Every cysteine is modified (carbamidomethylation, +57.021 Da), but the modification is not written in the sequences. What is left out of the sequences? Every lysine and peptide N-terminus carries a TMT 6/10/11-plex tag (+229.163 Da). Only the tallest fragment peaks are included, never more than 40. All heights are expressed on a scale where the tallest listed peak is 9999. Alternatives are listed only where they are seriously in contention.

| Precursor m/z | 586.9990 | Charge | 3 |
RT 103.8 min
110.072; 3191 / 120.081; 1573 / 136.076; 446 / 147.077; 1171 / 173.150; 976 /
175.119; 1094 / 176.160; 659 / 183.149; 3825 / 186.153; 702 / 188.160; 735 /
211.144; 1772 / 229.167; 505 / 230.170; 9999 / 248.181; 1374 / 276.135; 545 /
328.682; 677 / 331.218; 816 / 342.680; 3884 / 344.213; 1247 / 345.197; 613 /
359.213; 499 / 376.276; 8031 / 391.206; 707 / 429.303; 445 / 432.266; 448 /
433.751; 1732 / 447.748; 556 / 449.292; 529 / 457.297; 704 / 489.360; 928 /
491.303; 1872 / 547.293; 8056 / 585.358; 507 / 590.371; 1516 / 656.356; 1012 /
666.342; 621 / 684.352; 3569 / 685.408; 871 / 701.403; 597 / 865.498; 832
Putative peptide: TTDHPLFQVDK [0.99]
Molecular formula: C74[13C]8H129N17[15N]2O23
Mass error: +1.9 ppm
Matched intensity: 76%
Backbone bonds with an ion: 9 of 10
Observed mass: 1757.975 Da
Order taken from the database: F7-Q8
Interpreted peaks:
110.072; 3191 (imm(H)) / 120.081; 1573 (imm(F)) / 136.076; 446 (?) / 147.077; 1171 (?) / 173.150; 976 (?) /
175.119; 1094 (?) / 176.160; 659 (?) / 183.149; 3825 (PL-CO internal) / 186.153; 702 (?) / 188.160; 735 (?) /
211.144; 1772 (PL internal) / 229.167; 505 (?) / 230.170; 9999 (intact tag) / 248.181; 1374 (?) / 276.135; 545 (FQ internal) /
328.682; 677 (?) / 331.218; 816 (b1) / 342.680; 3884 (b4++) / 344.213; 1247 (?) / 345.197; 613 (?) /
359.213; 499 (?) / 376.276; 8031 (y1) / 391.206; 707 (b5++) / 429.303; 445 (?) / 432.266; 448 (b2) /
433.751; 1732 (?) / 447.748; 556 (b6++) / 449.292; 529 (?) / 457.297; 704 (?) / 489.360; 928 (?) /
491.303; 1872 (y2) / 547.293; 8056 (b3) / 585.358; 507 (?) / 590.371; 1516 (y3) / 656.356; 1012 (a4) /
666.342; 621 (b4-H2O) / 684.352; 3569 (b4) / 685.408; 871 (?) / 701.403; 597 (y4-NH3) / 865.498; 832 (y5)

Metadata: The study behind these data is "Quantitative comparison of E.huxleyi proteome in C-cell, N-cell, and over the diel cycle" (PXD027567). The analysed material came from Emiliania huxleyi. The proteins underwent trypsin digestion. Run on Q Exactive HF, fragmented with HCD.